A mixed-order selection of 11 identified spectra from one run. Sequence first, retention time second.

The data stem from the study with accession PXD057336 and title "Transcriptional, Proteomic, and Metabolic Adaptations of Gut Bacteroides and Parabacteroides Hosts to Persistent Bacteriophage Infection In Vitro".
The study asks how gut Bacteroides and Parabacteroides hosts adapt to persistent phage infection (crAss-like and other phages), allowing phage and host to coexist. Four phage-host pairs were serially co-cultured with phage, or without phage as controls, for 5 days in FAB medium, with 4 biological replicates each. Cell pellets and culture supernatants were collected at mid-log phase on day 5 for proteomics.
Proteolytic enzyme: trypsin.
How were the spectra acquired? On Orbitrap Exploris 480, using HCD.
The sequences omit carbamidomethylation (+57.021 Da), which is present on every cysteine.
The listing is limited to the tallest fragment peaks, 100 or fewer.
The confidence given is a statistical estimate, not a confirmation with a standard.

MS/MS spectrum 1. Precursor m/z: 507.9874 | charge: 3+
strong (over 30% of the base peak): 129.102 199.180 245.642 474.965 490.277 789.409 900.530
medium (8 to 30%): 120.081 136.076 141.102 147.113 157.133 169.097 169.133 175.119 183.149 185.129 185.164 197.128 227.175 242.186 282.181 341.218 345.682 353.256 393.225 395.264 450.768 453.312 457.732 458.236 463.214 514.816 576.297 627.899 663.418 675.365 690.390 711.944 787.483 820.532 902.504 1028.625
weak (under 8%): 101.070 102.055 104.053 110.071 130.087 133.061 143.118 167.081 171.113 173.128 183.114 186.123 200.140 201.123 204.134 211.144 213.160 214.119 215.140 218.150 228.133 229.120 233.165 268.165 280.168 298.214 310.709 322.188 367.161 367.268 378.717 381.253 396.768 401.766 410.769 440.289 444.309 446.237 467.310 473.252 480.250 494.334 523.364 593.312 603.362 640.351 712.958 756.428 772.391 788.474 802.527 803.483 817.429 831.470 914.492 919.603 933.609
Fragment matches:
- y(1), 175.12
- y(2), 322.19
- y(3), 393.23
- y(4), 490.28
- y(4)^2, 245.64
- y(5), 603.36
- y(6), 690.39
- y(7), 803.48
- y(8), 900.53
- y(8)^2, 450.77
- y(9), 1028.63
- y(9)^2, 514.82
- y(11)^2, 627.90
- y(12)^2, 663.42
- y(13)^2, 711.94
- y(13)^3, 474.97
- b(2), 197.13
- b(3), 268.17
- b(4), 381.25
- b(5), 494.33
- b(9), 919.60
- y(4)-NH3, 473.25
- a(2), 169.13
- a(4), 353.26
- PAL internal, 282.18
- ALI internal, 298.21
- PALI internal, 395.26
- PALIK internal, 523.36
- F immonium, 120.08
First choice: VPALIKPISIPAFR
Certainty: 99%
Probable second peptide in the scan: IINVLGSDGK [z=2] - y(1) 147.11, y(2) 204.13, b(2) 227.18, b(3) 341.22, b(4) 440.29, y(5) 463.21, y(6) 576.30, y(7) 675.37, y(8) 789.41
RT: 91.0 min

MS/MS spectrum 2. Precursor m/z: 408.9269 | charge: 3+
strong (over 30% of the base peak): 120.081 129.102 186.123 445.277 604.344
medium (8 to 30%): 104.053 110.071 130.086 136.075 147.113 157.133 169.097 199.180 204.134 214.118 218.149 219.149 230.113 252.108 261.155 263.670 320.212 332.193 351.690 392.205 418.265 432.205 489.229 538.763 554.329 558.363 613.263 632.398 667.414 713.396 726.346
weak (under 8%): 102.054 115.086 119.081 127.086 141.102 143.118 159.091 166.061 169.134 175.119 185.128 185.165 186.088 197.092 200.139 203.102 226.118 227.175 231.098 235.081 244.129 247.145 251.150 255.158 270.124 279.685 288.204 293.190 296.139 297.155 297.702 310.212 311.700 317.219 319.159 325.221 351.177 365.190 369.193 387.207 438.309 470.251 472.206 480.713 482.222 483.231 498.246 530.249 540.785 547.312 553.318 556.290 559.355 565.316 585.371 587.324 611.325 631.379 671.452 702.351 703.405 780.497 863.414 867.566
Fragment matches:
- y(1), 147.11
- y(2), 261.16
- y(3), 332.19
- y(4), 445.28
- y(5), 558.36
- y(5)^2, 279.69
- y(8), 867.57
- b(2), 230.11
- b(5), 554.33
- b(6), 667.41
- b(7), 780.50
- y(1)-H2O, 129.10
- y(1)-NH3, 130.09
- y(2)-NH3, 244.13
First choice: TQKPVLLIANK
Certainty: 99%
Probable second peptide in the scan: FVNHLMYDGK [z=3] - y(2) 204.13, b(2) 247.15, y(3) 319.16, y(4) 482.22, b(4) 498.25, b(5) 611.33, y(5) 613.26, y(6) 726.35
RT: 49.2 min

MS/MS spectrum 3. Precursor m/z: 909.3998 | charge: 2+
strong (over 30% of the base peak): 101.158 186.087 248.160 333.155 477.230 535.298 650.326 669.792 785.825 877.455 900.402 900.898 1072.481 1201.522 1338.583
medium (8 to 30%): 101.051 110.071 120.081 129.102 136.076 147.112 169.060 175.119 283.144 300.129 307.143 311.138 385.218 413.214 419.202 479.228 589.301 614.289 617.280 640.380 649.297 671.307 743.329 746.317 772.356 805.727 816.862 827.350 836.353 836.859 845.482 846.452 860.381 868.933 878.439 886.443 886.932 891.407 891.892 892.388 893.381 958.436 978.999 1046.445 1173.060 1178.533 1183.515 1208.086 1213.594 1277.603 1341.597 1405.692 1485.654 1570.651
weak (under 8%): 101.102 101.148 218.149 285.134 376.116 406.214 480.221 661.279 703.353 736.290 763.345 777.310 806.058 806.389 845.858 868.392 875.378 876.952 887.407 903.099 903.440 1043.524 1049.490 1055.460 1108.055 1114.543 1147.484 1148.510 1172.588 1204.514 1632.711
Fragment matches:
- y(1), 147.11
- y(2), 248.16
- y(5), 477.23
- y(6), 614.29
- y(7), 671.31
- y(8), 772.36
- y(9), 958.44
- y(10), 1072.48
- y(11), 1201.52
- y(12), 1338.58
- y(12)^2, 669.79
- y(13), 1485.65
- y(13)^2, 743.33
- y(14), 1632.71
- y(14)^2, 816.86
- b(2), 186.09
- b(3), 333.16
- b(4), 480.22
- b(5), 617.28
- b(6), 746.32
- b(8), 1046.45
- b(9), 1147.48
- b(10), 1204.51
- b(14), 1570.65
- b(14)^2, 785.83
- b(15)^2, 836.35
- y(1)-H2O, 129.10
- y(10)-NH3, 1055.46
- y(11)-H2O, 1183.52
- y(12)-NH3^2, 661.28
- b(2)-NH3, 169.06
- b(14)-NH3^2, 777.31
- b(15)-H2O^2, 827.35
- precursor-H2O^2, 900.40
- precursor-NH3^2, 900.90
- FH internal, 285.13
- H immonium, 110.07
- F immonium, 120.08
- b(15)^2 13C, 836.86
First choice: GQFFHENWTGHGGDTK
Certainty: 99%
RT: 47.7 min

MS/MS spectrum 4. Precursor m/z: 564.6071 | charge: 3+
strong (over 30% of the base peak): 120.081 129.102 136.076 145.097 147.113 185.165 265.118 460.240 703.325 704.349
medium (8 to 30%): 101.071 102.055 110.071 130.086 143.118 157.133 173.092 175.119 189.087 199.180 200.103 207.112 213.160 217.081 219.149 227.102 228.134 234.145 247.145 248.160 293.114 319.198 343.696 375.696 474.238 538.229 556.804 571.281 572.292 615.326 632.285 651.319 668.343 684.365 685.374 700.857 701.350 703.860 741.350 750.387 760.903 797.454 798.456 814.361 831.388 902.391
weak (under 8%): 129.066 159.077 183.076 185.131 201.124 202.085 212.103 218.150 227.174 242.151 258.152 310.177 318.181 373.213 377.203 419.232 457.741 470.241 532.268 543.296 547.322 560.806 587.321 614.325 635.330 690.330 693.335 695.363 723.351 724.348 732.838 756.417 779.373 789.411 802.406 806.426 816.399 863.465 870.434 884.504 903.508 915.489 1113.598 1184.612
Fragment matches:
- y(1), 147.11
- y(2), 218.15
- y(4), 470.24
- y(5), 571.28
- y(6), 684.37
- y(7), 797.45
- y(10)^2, 556.80
- b(2), 293.11
- y(1)-H2O, 129.10
- y(1)-NH3, 130.09
- y(2)-NH3, 201.12
- a(2), 265.12
- E immonium, 102.06
- H immonium, 110.07
- Y immonium, 136.08
First choice: YESEADSIILTHDAK
Certainty: 99%
Probable second peptide in the scan: VIKDFM[+15.9949]IQAGDPESK [z=3] - b(2) 213.16, y(2) 234.15, y(4) 460.24, y(6) 632.29, y(7) 703.33, b(6) 750.39, y(8) 831.39, b(7) 863.47
RT: 55.2 min

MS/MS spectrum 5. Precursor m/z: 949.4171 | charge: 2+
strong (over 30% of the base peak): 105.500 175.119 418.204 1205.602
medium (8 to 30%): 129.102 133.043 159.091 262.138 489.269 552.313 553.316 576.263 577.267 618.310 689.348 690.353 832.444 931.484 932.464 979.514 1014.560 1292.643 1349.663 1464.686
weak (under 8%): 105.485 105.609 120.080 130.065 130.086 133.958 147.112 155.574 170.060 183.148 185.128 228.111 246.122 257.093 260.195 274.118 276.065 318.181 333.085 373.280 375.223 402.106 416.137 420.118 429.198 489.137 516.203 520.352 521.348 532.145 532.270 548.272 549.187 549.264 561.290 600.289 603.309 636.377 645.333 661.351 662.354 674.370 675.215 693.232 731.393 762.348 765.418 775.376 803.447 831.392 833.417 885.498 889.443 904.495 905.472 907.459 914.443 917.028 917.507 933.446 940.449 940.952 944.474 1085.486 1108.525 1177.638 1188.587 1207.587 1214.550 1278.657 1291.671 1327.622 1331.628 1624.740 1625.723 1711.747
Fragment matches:
- y(1), 147.11
- y(2), 262.14
- y(3), 375.22
- y(4), 489.27
- y(5), 618.31
- y(6), 731.39
- y(7), 832.44
- y(8), 979.51
- y(10), 1205.60
- y(10)^2, 603.31
- y(11), 1292.64
- y(12), 1349.66
- y(13), 1464.69
- y(14), 1624.74
- y(15), 1711.75
- b(2), 274.12
- b(6), 693.23
- y(1)-H2O, 129.10
- y(1)-NH3, 130.09
- y(5)-H2O, 600.29
- y(10)-NH3, 1188.59
- y(12)-H2O, 1331.63
- b(3)-H2O, 416.14
- b(6)-H2O, 675.22
- a(2), 246.12
- CDG internal, 333.09
- SCDG internal, 420.12
- F immonium, 120.08
- C(cam) immonium, 133.04
- W immonium, 159.09
First choice: WSCDGSPEFTIENIDK
Certainty: 99%
RT: 81.7 min

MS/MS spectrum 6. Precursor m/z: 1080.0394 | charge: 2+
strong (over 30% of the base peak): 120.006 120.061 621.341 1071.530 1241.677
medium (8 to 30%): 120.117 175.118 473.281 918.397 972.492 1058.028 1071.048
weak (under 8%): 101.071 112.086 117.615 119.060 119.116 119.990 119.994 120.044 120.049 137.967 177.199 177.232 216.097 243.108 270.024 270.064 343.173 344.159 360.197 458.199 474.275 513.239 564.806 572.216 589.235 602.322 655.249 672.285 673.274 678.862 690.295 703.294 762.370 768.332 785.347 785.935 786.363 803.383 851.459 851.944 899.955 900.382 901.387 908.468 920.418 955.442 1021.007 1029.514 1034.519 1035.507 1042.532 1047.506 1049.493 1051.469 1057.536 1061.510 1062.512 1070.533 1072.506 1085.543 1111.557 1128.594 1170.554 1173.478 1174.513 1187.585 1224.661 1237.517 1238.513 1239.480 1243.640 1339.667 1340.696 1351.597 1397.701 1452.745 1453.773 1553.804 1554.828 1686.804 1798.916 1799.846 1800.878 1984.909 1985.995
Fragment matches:
- y(1), 175.12
- y(3), 360.20
- y(4), 473.28
- y(5), 602.32
- y(6), 762.37
- y(8), 972.49
- y(9), 1128.59
- y(9)^2, 564.81
- y(10), 1241.68
- y(10)^2, 621.34
- y(11)^2, 678.86
- y(13)^2, 785.94
- y(14)^2, 851.46
- y(15)^2, 908.47
- y(17)^2, 1029.51
- b(2), 216.10
- b(3), 344.16
- b(4), 458.20
- b(5), 589.24
- b(6), 690.30
- b(7), 803.38
- b(8), 918.40
- b(10), 1187.59
- b(12), 1397.70
- b(14), 1686.80
- b(15), 1799.85
- y(3)-NH3, 343.17
- y(9)-NH3, 1111.56
- y(10)-NH3, 1224.66
- y(11)-NH3, 1339.67
- y(12)-NH3, 1452.75
- y(13)-NH3, 1553.80
- y(15)-NH3, 1798.92
- y(15)-NH3^2, 899.96
- y(17)-NH3^2, 1021.01
- b(5)-NH3, 572.22
- b(6)-H2O, 672.29
- b(6)-NH3, 673.27
- b(7)-H2O, 785.35
- b(8)-H2O, 900.38
- b(8)-NH3, 901.39
- b(10)-NH3, 1170.55
- precursor-H2O^2, 1071.05
- precursor-NH3^2, 1071.53
- NQ internal, 243.11
- Q immonium, 101.07
- R-NH3 immonium, 112.09
First choice: TNQNMTIDLRPICEIGQR
Certainty: 99%
RT: 74.2 min

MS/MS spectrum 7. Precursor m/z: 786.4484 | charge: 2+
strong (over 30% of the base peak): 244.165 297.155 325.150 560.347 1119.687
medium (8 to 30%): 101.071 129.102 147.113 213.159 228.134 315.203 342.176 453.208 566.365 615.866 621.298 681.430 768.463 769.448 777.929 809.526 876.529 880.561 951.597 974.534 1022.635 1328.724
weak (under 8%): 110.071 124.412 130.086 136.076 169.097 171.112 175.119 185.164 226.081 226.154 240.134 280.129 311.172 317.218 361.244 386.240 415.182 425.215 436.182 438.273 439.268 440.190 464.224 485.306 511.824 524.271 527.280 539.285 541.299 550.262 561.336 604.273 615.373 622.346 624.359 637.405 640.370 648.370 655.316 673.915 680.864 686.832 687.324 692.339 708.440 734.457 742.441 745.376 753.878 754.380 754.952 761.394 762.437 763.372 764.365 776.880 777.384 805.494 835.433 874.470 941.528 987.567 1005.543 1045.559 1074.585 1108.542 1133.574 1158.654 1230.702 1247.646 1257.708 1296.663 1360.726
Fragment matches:
- y(1), 147.11
- y(2), 244.17
- y(3), 315.20
- y(4), 386.24
- y(5), 485.31
- y(7), 681.43
- y(8), 809.53
- y(9), 880.56
- y(10), 951.60
- y(11), 1022.64
- y(11)^2, 511.82
- y(12), 1119.69
- y(12)^2, 560.35
- y(14)^2, 673.92
- b(2), 226.08
- b(3), 325.15
- b(4), 453.21
- b(5), 550.26
- b(6), 621.30
- b(7), 692.34
- b(8), 763.37
- b(14), 1328.72
- y(1)-H2O, 129.10
- y(1)-NH3, 130.09
- y(2)-H2O, 226.15
- y(13)-NH3^2, 615.87
- b(4)-NH3, 436.18
- b(6)-NH3, 604.27
- a(3), 297.16
- a(4), 425.22
- precursor-NH3^2, 777.93
- PA internal, 169.10
- VA internal, 171.11
- VQ internal, 228.13
- PAA internal, 240.13
- PAAA internal, 311.17
- NVQ internal, 342.18
- PVVAA internal, 438.27
- PAAAK internal, 439.27
- Q immonium, 101.07
First choice: [-17.0265]-QNVQPAAAKPVVAAPK
Certainty: 99%
RT: 53.2 min

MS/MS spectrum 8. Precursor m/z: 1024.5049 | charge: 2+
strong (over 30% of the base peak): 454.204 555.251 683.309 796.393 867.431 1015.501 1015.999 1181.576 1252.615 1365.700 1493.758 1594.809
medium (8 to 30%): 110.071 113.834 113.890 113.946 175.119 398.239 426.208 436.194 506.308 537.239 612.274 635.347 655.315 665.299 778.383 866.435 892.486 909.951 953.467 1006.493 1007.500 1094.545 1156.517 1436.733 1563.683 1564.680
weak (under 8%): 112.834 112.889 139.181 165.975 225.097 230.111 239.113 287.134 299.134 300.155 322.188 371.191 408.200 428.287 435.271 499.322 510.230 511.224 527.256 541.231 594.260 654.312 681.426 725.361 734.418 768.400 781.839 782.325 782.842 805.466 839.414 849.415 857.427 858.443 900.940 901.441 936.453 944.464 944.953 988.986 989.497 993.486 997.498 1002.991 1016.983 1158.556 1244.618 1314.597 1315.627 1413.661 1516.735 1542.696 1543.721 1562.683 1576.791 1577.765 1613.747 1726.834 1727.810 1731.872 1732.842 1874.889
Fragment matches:
- y(1), 175.12
- y(2), 322.19
- y(3), 435.27
- y(4), 506.31
- y(5), 635.35
- y(6), 734.42
- y(8), 892.49
- y(10), 1094.55
- y(11), 1181.58
- y(12), 1252.62
- y(13), 1365.70
- y(14), 1436.73
- y(15), 1493.76
- y(16), 1594.81
- y(17), 1731.87
- y(17)^2, 866.44
- y(18)^2, 909.95
- y(19)^2, 953.47
- y(20)^2, 988.99
- b(3), 230.11
- b(5), 454.20
- b(6), 555.25
- b(7), 612.27
- b(8), 683.31
- b(9), 796.39
- b(10), 867.43
- b(13), 1156.52
- b(15), 1314.60
- b(16), 1413.66
- b(17), 1542.70
- b(18), 1613.75
- b(19), 1726.83
- y(9)-H2O, 989.50
- y(16)-H2O, 1576.79
- y(16)-NH3, 1577.77
- y(17)-H2O^2, 857.43
- y(18)-H2O^2, 900.94
- y(18)-NH3^2, 901.44
- y(19)-H2O^2, 944.46
- y(19)-NH3^2, 944.95
- b(4)-H2O, 299.13
- b(5)-H2O, 436.19
- b(6)-H2O, 537.24
- b(7)-H2O, 594.26
- b(8)-H2O, 665.30
- b(9)-H2O, 778.38
- b(10)-H2O, 849.42
- b(11)-H2O, 936.45
- a(5), 426.21
- a(6), 527.26
- a(8), 655.32
- a(9), 768.40
- precursor-H2O^2, 1015.50
- precursor-NH3^2, 1016.00
- SH internal, 225.10
- HT internal, 239.11
- AVE internal, 300.16
- AVEA internal, 371.19
- H immonium, 110.07
First choice: AASSHTGAIASSDSAVEALFR
Certainty: 99%
RT: 70.9 min

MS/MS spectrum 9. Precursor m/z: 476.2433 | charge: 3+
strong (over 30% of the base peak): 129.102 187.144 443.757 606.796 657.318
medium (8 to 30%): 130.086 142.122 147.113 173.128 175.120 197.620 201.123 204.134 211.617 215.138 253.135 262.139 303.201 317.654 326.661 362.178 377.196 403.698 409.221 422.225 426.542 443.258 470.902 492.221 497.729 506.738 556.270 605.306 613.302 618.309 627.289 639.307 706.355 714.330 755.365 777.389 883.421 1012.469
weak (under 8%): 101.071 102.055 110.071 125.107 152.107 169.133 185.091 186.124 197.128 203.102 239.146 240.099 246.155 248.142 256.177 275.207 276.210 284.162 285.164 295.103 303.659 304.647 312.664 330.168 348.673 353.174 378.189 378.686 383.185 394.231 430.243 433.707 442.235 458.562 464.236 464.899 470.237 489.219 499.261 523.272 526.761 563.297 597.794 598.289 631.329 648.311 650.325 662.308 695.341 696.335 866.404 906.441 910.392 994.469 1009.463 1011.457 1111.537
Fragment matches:
- y(1), 147.11
- y(2), 204.13
- y(3), 303.20
- y(3)^2, 152.11
- y(6), 618.31
- y(7), 755.37
- y(7)^2, 378.19
- y(8), 883.42
- y(9), 1012.47
- y(9)^2, 506.74
- y(10), 1111.54
- y(10)^2, 556.27
- y(11)^2, 606.80
- y(12)^2, 657.32
- b(2), 215.14
- y(1)-H2O, 129.10
- y(1)-NH3, 130.09
- y(2)-H2O, 186.12
- y(8)-NH3, 866.40
- y(8)-NH3^2, 433.71
- y(9)-H2O, 994.47
- y(9)-H2O^2, 497.73
- y(11)-H2O^2, 597.79
- y(11)-NH3^2, 598.29
- y(12)-H2O^2, 648.31
- b(2)-H2O, 197.13
- a(2), 187.14
- precursor-H2O^3, 470.24
- TVE internal, 330.17
- Q immonium, 101.07
- E immonium, 102.06
- H immonium, 110.07
First choice: LTTVEQHGEEVGK
Certainty: 99%
Probable second peptide in the scan: RAGHTEATIDMAR [z=3] - y(1) 175.12, y(2) 246.16, y(3) 377.20, b(4) 422.23, y(4) 492.22, b(5) 523.27, y(5) 605.31, y(6) 706.36, y(7) 777.39
RT: 36.2 min

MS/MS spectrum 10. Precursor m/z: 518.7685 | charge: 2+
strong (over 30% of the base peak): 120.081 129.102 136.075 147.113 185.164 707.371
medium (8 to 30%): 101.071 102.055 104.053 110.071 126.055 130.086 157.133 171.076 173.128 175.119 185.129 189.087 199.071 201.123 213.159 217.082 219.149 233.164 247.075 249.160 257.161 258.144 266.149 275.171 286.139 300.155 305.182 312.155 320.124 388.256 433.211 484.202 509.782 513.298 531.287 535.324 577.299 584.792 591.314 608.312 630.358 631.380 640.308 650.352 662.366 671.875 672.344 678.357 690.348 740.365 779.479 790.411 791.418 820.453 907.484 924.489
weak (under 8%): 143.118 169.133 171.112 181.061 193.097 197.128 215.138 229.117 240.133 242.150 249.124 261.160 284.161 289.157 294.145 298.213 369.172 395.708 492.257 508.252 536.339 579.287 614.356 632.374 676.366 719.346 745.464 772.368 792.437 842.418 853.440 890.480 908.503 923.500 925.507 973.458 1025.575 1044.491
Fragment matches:
- y(1), 147.11
- y(2), 275.17
- y(3), 388.26
- y(4), 535.32
- y(5), 650.35
- y(6), 707.37
- y(7), 820.45
- y(8), 907.48
- b(2), 217.08
- y(1)-H2O, 129.10
- y(1)-NH3, 130.09
- y(2)-H2O, 257.16
- y(2)-NH3, 258.14
- y(6)-NH3, 690.35
- b(2)-H2O, 199.07
- b(3)-H2O, 312.16
- b(4)-H2O, 369.17
- b(5)-H2O, 484.20
- a(1), 102.06
- a(2), 189.09
- LGD internal, 286.14
- GDF internal, 320.12
- LGDF internal, 433.21
- Q immonium, 101.07
- F immonium, 120.08
First choice: ESLGDFLQK
Certainty: 99%
RT: 71.4 min

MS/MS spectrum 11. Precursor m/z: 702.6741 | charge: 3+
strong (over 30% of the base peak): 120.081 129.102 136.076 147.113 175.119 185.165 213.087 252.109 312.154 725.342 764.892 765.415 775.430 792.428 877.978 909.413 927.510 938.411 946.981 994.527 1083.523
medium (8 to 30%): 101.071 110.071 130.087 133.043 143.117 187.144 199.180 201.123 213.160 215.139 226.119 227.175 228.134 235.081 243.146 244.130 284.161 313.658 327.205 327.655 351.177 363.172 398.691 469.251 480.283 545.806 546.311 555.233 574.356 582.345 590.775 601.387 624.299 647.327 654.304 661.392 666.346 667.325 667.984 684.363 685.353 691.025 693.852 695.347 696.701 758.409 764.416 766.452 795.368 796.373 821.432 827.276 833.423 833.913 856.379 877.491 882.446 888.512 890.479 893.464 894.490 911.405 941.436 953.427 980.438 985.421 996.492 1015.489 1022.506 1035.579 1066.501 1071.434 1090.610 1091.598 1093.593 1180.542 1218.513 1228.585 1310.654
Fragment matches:
- y(1), 147.11
- y(6), 574.36
- y(7), 661.39
- y(8), 775.43
- y(9), 888.51
- y(10), 1035.58
- y(12), 1310.65
- y(16)^2, 833.42
- b(5), 555.23
- b(6), 654.30
- b(6)^2, 327.66
- b(7), 725.34
- b(7)^2, 363.17
- b(8), 796.37
- b(8)^2, 398.69
- b(9), 911.41
- b(10), 1071.43
- b(11), 1218.51
- b(19)^2, 980.44
- y(1)-H2O, 129.10
- y(1)-NH3, 130.09
- y(8)-NH3, 758.41
- H immonium, 110.07
- F immonium, 120.08
- C(cam) immonium, 133.04
First choice: HVGM[+15.9949]NVAADCFINSAVTGVK
Certainty: 99%
Probable second peptide in the scan: TNHSGGIQGGISNGQDIFFR [z=3] - y(1) 175.12, y(7) 882.45, b(10) 909.41, y(8) 996.49, b(11) 1022.51, y(9) 1083.52
RT: 68.4 min